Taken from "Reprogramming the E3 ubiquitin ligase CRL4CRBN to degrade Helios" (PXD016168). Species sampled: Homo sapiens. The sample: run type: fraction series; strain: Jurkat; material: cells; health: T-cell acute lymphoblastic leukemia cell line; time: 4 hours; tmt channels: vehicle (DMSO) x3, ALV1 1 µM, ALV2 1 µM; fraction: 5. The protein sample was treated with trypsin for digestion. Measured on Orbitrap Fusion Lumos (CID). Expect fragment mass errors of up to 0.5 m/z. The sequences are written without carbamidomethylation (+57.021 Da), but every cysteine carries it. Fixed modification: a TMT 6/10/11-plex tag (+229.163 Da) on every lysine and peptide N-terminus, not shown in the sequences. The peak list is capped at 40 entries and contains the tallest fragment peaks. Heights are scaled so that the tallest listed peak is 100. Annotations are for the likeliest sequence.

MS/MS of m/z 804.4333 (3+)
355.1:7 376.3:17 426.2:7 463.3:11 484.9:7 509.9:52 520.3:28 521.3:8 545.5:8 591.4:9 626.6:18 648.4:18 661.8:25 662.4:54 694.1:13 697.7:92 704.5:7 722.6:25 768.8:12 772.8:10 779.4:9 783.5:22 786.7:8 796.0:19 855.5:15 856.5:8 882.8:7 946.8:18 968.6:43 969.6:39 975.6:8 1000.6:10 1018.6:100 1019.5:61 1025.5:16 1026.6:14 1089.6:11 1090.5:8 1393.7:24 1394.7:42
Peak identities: [(376.3, "y(1)"), (463.3, "y(2)"), (520.3, "y(3)"), (591.4, "y(4)"), (648.4, "y(5)"), (1018.6, "y(9)"), (509.9, "y(9)^2"), (1089.6, "y(10)"), (545.5, "y(10)^2"), (694.1, "y(13)^2"), (722.6, "y(14)^2"), (779.4, "y(15)^2"), (855.5, "b(7)"), (968.6, "b(8)"), (484.9, "b(8)^2"), (1025.5, "b(9)"), (626.6, "b(11)^2"), (661.8, "b(12)^2"), (1393.7, "b(13)"), (697.7, "b(13)^2"), (946.8, "b(19)^2"), (1000.6, "y(9)-18"), (521.3, "y(3) 13C"), (856.5, "b(7) 13C"), (1019.5, "y(9) 13C"), (1090.5, "y(10) 13C")]
Peptide candidates:
#1 ASAEGPLLGPEAAPSGEGAGSK - 0.90
Monoisotopic mass: 2410.2746 Da
Precursor mass error: +1.5 ppm
Explained intensity: 72%
From protein: Protein cholesin (CHLSN, Q9BRJ6)